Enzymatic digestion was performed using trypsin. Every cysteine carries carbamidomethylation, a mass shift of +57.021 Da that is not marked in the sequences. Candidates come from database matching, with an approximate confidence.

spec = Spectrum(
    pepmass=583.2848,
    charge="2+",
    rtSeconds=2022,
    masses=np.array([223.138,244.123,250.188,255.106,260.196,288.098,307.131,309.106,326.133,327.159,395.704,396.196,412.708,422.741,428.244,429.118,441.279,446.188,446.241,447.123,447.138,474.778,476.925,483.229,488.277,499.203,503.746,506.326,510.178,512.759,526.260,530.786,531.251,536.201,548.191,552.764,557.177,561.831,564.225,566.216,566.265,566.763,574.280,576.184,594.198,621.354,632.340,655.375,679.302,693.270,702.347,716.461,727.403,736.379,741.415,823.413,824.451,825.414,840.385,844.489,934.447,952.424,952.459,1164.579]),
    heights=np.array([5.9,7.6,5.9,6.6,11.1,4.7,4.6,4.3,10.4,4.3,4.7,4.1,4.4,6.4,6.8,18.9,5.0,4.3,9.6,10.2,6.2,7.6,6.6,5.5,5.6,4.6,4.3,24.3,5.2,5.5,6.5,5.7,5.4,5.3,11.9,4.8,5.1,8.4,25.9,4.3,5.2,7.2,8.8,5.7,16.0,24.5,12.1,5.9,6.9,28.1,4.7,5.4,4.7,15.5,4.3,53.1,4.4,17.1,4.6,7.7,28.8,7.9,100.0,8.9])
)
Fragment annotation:
- y2, 260.20
- y4, 506.33
- y5, 621.35
- y6, 736.38
- y7, 823.41
- y8, 952.46
- y9 2+, 526.26
- y8-H2O, 934.45
- b3-NH3, 326.13
- precursor-H2O 2+, 574.28
Likeliest peptide: NVESDDFVLK
Estimated confidence: confident, 99%
Mods: none | Molecular formula: C51H80N12O19 | Theoretical neutral mass: 1164.5663 Da | Precursor mass error: -9.6 ppm | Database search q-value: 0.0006 | Measured neutral mass: 1164.555 Da | Residues whose order the peaks leave open: F7-V8, L9-K10